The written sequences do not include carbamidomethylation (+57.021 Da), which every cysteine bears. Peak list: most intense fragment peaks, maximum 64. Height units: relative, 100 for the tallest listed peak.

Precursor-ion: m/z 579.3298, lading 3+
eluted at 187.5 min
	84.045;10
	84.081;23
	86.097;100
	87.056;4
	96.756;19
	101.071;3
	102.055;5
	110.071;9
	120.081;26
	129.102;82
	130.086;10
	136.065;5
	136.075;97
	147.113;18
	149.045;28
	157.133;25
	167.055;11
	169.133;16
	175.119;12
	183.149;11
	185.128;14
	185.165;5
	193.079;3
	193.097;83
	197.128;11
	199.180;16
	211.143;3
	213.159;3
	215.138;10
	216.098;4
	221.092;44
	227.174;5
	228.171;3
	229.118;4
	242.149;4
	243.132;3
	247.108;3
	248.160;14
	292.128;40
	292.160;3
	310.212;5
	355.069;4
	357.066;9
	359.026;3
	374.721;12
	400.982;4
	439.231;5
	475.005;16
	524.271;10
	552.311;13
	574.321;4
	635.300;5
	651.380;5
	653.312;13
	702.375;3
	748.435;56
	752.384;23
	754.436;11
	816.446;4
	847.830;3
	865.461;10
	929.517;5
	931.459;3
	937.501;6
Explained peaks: y1 at 175.119; y3 at 439.231; y4 at 552.311; y5 at 651.380; y6 at 748.435; y6²⁺ at 374.721; b7 at 754.436; PIV internal at 310.212; PVLYT internal at 574.321; imm K-NH3 at 84.081; imm L/I at 86.097; imm N at 87.056; imm Y at 136.075
Rank 1: KTPIVTNYAPVLYTR
Confidence: very likely
Modified residues: none | Calculated monoisotopic mass: 1734.9669 Da | Precursor mass error: +0.4 ppm | Share of listed intensity explained: 34% | Cleavages seen: 6 of 14 | From protein: Elongation factor Tu (TRIADDRAFT_63365, B3S4D9) | Precursor neutral mass: 1734.968 Da
Another precursor seems to contribute: GYALVEFETK, 2+, precursor 578.80. Ions: y1 at 147.113; b2 at 221.092; y2 at 248.160; b3 at 292.128; y4 at 524.271; y5 at 653.312; y6 at 752.384; y7 at 865.461

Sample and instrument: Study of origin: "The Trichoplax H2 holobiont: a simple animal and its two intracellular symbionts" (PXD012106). Organism: Trichoplax sp. H2. Recorded for this sample: material: whole animals. Enzymatic digestion was performed using trypsin. Measured on Q Exactive (HCD).